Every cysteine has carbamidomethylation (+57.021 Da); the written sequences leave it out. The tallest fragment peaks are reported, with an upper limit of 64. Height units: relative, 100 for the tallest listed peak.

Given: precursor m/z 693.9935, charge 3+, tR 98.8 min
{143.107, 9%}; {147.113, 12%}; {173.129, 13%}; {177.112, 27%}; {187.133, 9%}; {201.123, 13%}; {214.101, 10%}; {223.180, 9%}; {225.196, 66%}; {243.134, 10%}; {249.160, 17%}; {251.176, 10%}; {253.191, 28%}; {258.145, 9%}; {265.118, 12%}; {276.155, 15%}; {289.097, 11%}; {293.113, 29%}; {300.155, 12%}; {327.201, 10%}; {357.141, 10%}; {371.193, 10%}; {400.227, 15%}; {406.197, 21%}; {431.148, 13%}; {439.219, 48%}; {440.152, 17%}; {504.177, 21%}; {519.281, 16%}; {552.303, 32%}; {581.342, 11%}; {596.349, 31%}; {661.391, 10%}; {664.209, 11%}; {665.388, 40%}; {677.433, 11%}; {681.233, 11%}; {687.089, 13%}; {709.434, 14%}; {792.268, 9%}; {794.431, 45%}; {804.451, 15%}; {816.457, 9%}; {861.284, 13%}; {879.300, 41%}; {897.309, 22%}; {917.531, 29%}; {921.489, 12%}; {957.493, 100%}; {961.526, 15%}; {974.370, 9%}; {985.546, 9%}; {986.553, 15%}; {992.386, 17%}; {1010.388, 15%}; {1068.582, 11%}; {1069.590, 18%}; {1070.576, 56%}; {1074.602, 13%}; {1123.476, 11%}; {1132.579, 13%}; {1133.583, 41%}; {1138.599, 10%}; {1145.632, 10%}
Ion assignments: y1 +K = 147.113; y2 +E = 276.155; y3 +Y = 439.219; y4 +L = 552.303; y5 +L = 665.388; y6 +E = 794.431; y7 +Y = 957.493; y8 +L = 1070.576; b8 = 897.309; b9 +L = 1010.388; b10 +L = 1123.476; y2-H2O = 258.145; b4-H2O = 357.141; b5-H2O = 504.177; b6-H2O = 664.209; b7-H2O = 792.268; b8-H2O = 879.300; b9-H2O = 992.386; internal SL-CO = 173.129; internal SL = 201.123; internal EL = 243.134; internal YE-CO = 265.118; internal CQ = 289.097; internal YE = 293.113; internal LYE = 406.197; internal LLYE = 519.281
Peptide: ESSAM(ox)CQSLLYELLYEK
Conf.: 99%
Molecular formula: C90H142N20O32S2 | Monoisotopic mass: 2078.9540 Da | Share of listed intensity explained: 51% | Backbone bonds with an ion: 9 of 16 | Protein match: OTU domain-containing protein 4 (OTUD4, Q01804) | Location: 159-175 | Observed mass: 2078.959 Da

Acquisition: Sample origin: Homo sapiens. The proteins had been digested by trypsin. Fragmentation technique: HCD.